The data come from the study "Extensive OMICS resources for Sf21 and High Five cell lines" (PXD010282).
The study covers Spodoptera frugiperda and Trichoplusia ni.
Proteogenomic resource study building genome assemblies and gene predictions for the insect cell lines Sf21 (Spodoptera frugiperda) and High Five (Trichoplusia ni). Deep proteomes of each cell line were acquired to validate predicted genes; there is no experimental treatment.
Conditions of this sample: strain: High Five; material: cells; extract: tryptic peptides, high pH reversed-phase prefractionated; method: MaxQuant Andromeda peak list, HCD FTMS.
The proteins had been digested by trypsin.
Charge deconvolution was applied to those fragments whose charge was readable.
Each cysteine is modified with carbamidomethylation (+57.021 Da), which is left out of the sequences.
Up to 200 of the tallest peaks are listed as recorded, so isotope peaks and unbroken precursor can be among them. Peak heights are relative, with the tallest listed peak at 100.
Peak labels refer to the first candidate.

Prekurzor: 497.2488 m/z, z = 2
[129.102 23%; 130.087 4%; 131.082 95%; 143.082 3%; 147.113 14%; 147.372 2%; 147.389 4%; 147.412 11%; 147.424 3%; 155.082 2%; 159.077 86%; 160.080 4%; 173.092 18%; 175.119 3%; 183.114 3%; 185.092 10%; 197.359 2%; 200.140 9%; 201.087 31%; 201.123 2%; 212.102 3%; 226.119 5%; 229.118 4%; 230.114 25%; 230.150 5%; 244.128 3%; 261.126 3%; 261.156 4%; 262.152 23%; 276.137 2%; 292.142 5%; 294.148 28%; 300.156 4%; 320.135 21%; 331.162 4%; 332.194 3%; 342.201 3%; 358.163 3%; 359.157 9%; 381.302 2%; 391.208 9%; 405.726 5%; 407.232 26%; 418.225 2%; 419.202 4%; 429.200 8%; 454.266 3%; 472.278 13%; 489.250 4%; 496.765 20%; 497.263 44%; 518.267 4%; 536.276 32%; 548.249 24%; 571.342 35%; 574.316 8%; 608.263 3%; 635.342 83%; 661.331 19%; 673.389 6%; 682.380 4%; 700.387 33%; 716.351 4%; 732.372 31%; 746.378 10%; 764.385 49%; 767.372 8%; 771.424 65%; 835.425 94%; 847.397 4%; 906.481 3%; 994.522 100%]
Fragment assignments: y1 147.113; y2 294.148; y3 407.232; y4 536.276; y5 635.342; y6 764.385; y7 835.425; b2 159.077; b3 230.114; b4 359.157; b8 847.397; y1-H2O 129.102; y1-NH3 130.087; y2-CH4SO 230.150; y2-H2O 276.137; y4-CH4SO 472.278; y4-H2O 518.267; y5-CH4SO 571.342; y6-CH4SO 700.387; y6-H2O 746.378; y7-CH4SO 771.424; b3-H2O 212.102; a2 131.082; a4 331.162; int. AA 143.082; int. AE-CO 173.092; int. AE 201.087; int. EV-CO 201.123; int. EV 229.118; int. LM[Oxidation] 261.126; int. AEV 300.156; int. VEL 342.201; int. EVE 358.163; int. AEVE 429.200; b2 iso1 160.080
Peptide matches: {"SAAEVELM[Oxidation]K": "99%"}
Molecular formula: C41H72N10O16S; Monoisotopic mass: 992.4848 Da; Precursor error: -1.8 ppm; Explained intensity: 67%; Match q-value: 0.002; Taxon: Trichoplusia ni; Neutral mass: 992.483 Da; Order not shown by the fragments: S1-A2